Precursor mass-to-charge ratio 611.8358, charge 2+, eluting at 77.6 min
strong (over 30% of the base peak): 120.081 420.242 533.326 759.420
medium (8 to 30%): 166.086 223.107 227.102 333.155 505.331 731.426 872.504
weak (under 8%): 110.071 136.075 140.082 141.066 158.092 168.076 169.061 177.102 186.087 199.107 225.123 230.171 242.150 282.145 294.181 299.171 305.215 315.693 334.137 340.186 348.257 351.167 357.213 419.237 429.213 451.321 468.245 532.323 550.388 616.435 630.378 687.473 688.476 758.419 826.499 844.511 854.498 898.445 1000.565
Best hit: [+304.2071]-DIPELQGF
Confidence in the match: firm
Mods: a TMTpro tag on the N-terminus; Organism: Homo sapiens; Order not fixed by the main ion series: none
Fragment annotation:
b4	759.420
b2	533.326
b1	420.242
immonium F	120.081
y1	166.086
a4	731.426
internal PE	227.102
y3-18	333.155
b5	872.504
a2	505.331
y2	223.107
internal LQ	242.150
a5	844.511
b3	630.378
internal QG	186.087
internal PE-28	199.107
internal IPE	340.186
internal QG-28	158.092
y3-17	334.137
intact tag	305.215
y3	351.167
internal PELQ	468.245
internal LQG	299.171
b5-18	854.498
b6	1000.565

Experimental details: Sample organism: Homo sapiens. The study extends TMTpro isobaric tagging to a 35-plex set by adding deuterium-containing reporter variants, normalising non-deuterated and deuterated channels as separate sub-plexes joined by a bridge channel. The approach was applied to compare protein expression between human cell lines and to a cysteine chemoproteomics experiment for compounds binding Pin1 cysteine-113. Recorded for this sample: material: cells. Digestion of the proteins employed trypsin. Fragmentation technique: HCD.